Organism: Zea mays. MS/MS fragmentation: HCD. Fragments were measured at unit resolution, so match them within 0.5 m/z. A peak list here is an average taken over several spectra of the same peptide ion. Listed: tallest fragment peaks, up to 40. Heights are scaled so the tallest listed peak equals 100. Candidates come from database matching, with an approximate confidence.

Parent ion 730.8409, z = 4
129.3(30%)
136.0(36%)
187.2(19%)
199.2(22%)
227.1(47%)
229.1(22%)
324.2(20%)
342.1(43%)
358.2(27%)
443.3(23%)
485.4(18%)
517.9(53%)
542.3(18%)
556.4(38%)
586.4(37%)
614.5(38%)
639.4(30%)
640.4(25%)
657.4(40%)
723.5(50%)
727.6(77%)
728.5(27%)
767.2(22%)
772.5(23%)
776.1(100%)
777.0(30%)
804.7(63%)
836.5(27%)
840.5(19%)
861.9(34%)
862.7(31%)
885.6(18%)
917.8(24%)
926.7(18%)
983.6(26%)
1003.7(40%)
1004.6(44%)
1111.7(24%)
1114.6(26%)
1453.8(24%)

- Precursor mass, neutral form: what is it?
  First m/z − 1.00728, then × 4: 2919.334 Da.

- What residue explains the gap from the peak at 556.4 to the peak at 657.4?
  Gap of 101.0 observed, consistent with residue mass 101.0 for threonine (T).

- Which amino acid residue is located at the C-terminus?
  Lysine, i.e. K.

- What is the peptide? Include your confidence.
  IGQEQTPEDAEDGPPELMFIHGGHTSK (prob. 0.99)

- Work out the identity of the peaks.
  776.1: y14 2+, 727.6: y13 2+, 804.7: y15 2+, 517.9: y14 3+, 723.5: y7, 657.4: b6, 556.4: b5, 614.5: y11 2+, 586.4: y6, 861.9: y16 2+, 129.3: y1-H2O, 639.4: b6-H2O, 836.5: y8, 983.6: y9, 1114.6: y10, 1453.8: y13, 917.8: y25 3+ or y17-H2O 2+, 926.7: y17 2+, 485.4: y13 3+

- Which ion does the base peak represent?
  At m/z 776.1 the ion is y14 2+, which denotes the last 14 residues (PPELMFIHGGHTSK), charge 2+.

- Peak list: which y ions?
  y6, y7, y8, y9, y10, y11, y13, y14, y15, y16 and y17.

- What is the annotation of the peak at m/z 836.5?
  The ion y8 accounts for m/z 836.5: the last 8 residues (IHGGHTSK), charge 1+.